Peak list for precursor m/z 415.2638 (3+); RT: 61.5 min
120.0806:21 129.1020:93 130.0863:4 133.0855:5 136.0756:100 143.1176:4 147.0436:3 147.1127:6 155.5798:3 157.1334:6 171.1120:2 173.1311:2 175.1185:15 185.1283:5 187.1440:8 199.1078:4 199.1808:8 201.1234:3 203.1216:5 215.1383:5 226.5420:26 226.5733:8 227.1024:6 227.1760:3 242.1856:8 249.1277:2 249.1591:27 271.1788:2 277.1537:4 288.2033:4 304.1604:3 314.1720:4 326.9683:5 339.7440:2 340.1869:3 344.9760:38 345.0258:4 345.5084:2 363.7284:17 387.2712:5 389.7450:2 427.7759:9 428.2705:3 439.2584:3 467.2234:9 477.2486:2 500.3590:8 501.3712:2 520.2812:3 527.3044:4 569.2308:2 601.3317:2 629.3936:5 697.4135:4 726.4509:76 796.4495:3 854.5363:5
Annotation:
ion	m/z
y1 +R	175.1185
y2 +I	288.2033
y3 +V	387.2712
y4 +L	500.3590
y5 +E	629.3936
y6 +P	726.4509
y6^2+	363.7284
y7 +K	854.5363
y7^2+	427.7759
b2 +YI	277.1537
y2-NH3	271.1788
a2	249.1591
int PE-CO	199.1078
int IL-CO	199.1808
int PE	227.1024
int IL	227.1760
int LK	242.1856
int PEL	340.1869
immonium Y	136.0756
Likeliest peptide: YILKPELVIR
Confidence: 0.99
PTMs: none
Intensity explained: 50%
Protein match: Transcriptional regulator (Ferpe_1811, H9UEC1)
Organism: Fervidobacterium pennivorans
Neutral mass: 1242.770 Da
Residues the ladder does not order: Y1-I2

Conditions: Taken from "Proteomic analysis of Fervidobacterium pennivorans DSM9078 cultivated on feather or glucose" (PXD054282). This one is from Fervidobacterium pennivorans DSM 9078. Proteolytic enzyme: trypsin. These spectra were measured on Orbitrap Exploris 480.